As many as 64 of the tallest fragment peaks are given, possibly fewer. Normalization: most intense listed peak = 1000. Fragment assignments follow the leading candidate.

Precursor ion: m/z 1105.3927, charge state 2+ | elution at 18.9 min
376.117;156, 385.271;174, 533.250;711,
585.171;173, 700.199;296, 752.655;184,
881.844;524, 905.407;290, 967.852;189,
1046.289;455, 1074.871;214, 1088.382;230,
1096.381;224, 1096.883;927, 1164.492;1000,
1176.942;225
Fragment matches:
| m/z | ion |
|---|---|
| 533.250 | y4 |
| 905.407 | y7 |
| 1164.492 | y10 |
| 881.844 | y15(2+) |
| 967.852 | y17(2+) |
| 585.171 | b5 |
| 700.199 | b6 |
| 1046.289 | b9 |
| 1096.381 | prec-H2O(2+) |
| 1096.883 | prec-NH3(2+) |
Peptide: C(cam)DGDHDC(cam)ADGSDEKDC(cam)TPR [90%]
PTMs: carbamidomethylation on C1, carbamidomethylation on C7 and carbamidomethylation on C16 | Calculated monoisotopic mass: 2208.7743 Da | Precursor mass error: -1.5 ppm | Explained intensity: 80% | Cleavages seen: 7 of 18 | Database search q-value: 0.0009 | Neutral mass: 2208.771 Da | Order not shown by the fragments: C1-D2, G3-D4, C7-D9, G10-D12, E13-D15, C16-R19

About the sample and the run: Sample: Homo sapiens. Experimental condition: material: retinal pigment epithelium, organelle-enriched fraction; clinical group: no AMD (Minnesota Grading System stage 1). Protease used: trypsin. MS used: Orbitrap Fusion Lumos.